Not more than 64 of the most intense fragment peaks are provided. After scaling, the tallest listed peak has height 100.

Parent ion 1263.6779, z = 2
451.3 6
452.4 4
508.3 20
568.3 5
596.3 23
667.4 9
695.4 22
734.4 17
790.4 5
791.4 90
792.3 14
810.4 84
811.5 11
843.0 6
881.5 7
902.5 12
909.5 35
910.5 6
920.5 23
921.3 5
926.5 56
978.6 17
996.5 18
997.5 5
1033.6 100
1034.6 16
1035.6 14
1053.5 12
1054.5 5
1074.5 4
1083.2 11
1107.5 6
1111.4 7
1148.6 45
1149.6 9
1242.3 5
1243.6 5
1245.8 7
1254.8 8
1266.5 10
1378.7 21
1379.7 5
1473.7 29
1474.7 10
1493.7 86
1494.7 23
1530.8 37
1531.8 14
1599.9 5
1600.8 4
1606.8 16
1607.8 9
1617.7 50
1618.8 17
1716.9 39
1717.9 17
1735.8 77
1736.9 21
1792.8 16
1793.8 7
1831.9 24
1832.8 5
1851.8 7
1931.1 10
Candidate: [TMTpro]-GPHVDVSGPDIDIEGPEGK[TMTpro]
Match confidence: 90%
Modifications: a TMTpro tag on the N-terminus and a TMTpro tag on K19
Formula: C98[13C]14H178N24[15N]4O37
Monoisotopic mass: 2525.3259 Da
Error: +6.1 ppm
Cleavages seen: 14 of 18
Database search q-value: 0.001
Neutral mass: 2525.341 Da
Fragment assignments:
451.3	y1
508.3	y2
568.3	a3
596.3	b3
667.4	a4
695.4	b4
734.4	y4
791.4	y5
810.4	b5
811.5	b5 M+1
881.5	a6
902.5	y6-H2O
909.5	b6
910.5	b6 M+1
920.5	y6
921.3	y6 M+1
978.6	b7-H2O
996.5	b7
997.5	b7 M+1
1033.6	y7
1053.5	b8
1054.5	b8 M+1
1083.2	y18²⁺
1148.6	y8
1149.6	y8 M+1
1243.6	y9-H2O
1254.8	prec-H2O²⁺
1378.7	b11
1379.7	b11 M+1
1473.7	y11
1474.7	y11 M+1
1493.7	b12
1494.7	b12 M+1
1530.8	y12
1531.8	y12 M+1
1599.9	y13-H2O
1606.8	b13
1607.8	b13 M+1
1617.7	y13
1618.8	y13 M+1
1716.9	y14
1717.9	y14 M+1
1735.8	b14
1736.9	b14 M+1
1792.8	b15
1793.8	b15 M+1
1831.9	y15
1832.8	y15 M+1
1931.1	y16

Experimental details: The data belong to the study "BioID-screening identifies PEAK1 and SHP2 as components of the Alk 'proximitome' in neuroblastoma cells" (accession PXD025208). The material is from Homo sapiens. Enzyme used for proteolysis: trypsin. Setup: Orbitrap Fusion Lumos, CID. Fragments were measured at unit resolution, so match them within 0.5 m/z.